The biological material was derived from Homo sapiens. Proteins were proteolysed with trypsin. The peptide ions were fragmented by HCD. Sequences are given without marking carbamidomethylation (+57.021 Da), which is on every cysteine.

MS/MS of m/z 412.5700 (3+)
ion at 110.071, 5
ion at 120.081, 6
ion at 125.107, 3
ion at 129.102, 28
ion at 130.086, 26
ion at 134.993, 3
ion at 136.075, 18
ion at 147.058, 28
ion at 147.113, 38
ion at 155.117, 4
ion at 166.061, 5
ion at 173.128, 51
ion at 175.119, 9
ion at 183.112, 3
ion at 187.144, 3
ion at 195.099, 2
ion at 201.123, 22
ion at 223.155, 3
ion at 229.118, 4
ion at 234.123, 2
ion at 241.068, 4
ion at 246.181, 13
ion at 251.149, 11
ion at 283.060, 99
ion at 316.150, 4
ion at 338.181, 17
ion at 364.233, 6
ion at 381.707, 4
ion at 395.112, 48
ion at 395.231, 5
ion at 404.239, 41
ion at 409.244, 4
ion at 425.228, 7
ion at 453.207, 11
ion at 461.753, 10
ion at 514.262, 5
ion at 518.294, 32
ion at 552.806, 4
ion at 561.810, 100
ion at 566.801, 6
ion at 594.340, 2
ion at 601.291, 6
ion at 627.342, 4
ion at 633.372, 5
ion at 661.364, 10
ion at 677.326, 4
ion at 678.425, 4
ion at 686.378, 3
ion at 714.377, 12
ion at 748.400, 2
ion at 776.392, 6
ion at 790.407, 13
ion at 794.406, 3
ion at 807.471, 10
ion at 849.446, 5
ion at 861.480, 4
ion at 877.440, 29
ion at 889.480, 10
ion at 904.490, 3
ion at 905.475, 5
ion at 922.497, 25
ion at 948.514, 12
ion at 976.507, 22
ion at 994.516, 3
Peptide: LSLDERIYVK
P(correct): 0.99
Molecular formula: C56H94N14O17; Theoretical neutral mass: 1234.6921 Da; Intensity explained: 52%; Stretches of unproven order: none
Peaks accounted for:
ion at 110.071, 5 = none
ion at 120.081, 6 = none
ion at 125.107, 3 = none
ion at 129.102, 28 = y1-18
ion at 130.086, 26 = y1-17
ion at 134.993, 3 = none
ion at 136.075, 18 = immonium Y
ion at 147.058, 28 = none
ion at 147.113, 38 = y1
ion at 155.117, 4 = none
ion at 166.061, 5 = none
ion at 173.128, 51 = a2
ion at 175.119, 9 = none
ion at 183.112, 3 = b2-18
ion at 187.144, 3 = none
ion at 195.099, 2 = none
ion at 201.123, 22 = b2
ion at 223.155, 3 = none
ion at 229.118, 4 = LD internal
ion at 234.123, 2 = none
ion at 241.068, 4 = none
ion at 246.181, 13 = y2
ion at 251.149, 11 = none
ion at 283.060, 99 = none
ion at 316.150, 4 = SLD internal
ion at 338.181, 17 = none
ion at 364.233, 6 = none
ion at 381.707, 4 = none
ion at 395.112, 48 = none
ion at 395.231, 5 = y6-18^2
ion at 404.239, 41 = y6^2
ion at 409.244, 4 = y3
ion at 425.228, 7 = none
ion at 453.207, 11 = none
ion at 461.753, 10 = y7^2
ion at 514.262, 5 = LDER internal
ion at 518.294, 32 = y8^2
ion at 552.806, 4 = y9-18^2
ion at 561.810, 100 = y9^2
ion at 566.801, 6 = none
ion at 594.340, 2 = none
ion at 601.291, 6 = none
ion at 627.342, 4 = none
ion at 633.372, 5 = none
ion at 661.364, 10 = none
ion at 677.326, 4 = none
ion at 678.425, 4 = y5
ion at 686.378, 3 = a6
ion at 714.377, 12 = b6
ion at 748.400, 2 = none
ion at 776.392, 6 = none
ion at 790.407, 13 = none
ion at 794.406, 3 = none
ion at 807.471, 10 = y6
ion at 849.446, 5 = none
ion at 861.480, 4 = none
ion at 877.440, 29 = none
ion at 889.480, 10 = none
ion at 904.490, 3 = y7-18
ion at 905.475, 5 = y7-17
ion at 922.497, 25 = y7
ion at 948.514, 12 = none
ion at 976.507, 22 = none
ion at 994.516, 3 = none